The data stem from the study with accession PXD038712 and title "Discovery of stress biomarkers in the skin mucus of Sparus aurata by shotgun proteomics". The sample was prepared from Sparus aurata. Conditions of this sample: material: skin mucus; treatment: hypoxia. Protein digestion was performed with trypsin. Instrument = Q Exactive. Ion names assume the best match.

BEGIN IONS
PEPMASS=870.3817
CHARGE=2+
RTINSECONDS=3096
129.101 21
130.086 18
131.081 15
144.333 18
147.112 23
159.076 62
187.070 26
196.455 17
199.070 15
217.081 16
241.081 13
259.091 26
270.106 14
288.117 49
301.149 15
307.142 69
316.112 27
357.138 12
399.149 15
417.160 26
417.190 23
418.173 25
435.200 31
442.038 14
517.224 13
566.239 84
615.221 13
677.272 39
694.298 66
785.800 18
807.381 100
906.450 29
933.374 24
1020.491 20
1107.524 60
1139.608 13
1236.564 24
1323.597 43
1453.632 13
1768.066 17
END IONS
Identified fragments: y1-H2O 129.101, y1-NH3 130.086, a2 131.081, y1 147.112, b2 159.076, GE internal 187.070, ES-H2O internal 199.070, ES internal 217.081, EE-H2O internal 241.081, EE internal 259.091, b3-H2O 270.106, b3 288.117, SNV internal 301.149, y2 307.142, GEE internal 316.112, b4-H2O 399.149, b4 417.160, y3-H2O 417.190, y3-NH3 418.173, y3 435.200, y4 566.239, b6-H2O 615.221, y5-NH3 677.272, y5 694.298, y6 807.381, y7 906.450, b9 933.374, y8 1020.491, y9 1107.524, y10 1236.564, y11 1323.597
Leading candidate: TGEESESNVLQMQC[+57.0215]K
Estimated confidence: secure
Next best: none
Modifications: carbamidomethylation on C14; Molecular formula: C68H114N20O29S2; Calculated mass: 1738.7502 Da; Precursor error: -0.8 ppm; Share of listed intensity explained: 88%; From protein: Ran-binding protein 3 (RANBP3, A0A671YWR8); Position in protein: 370-384; Neutral mass: 1738.749 Da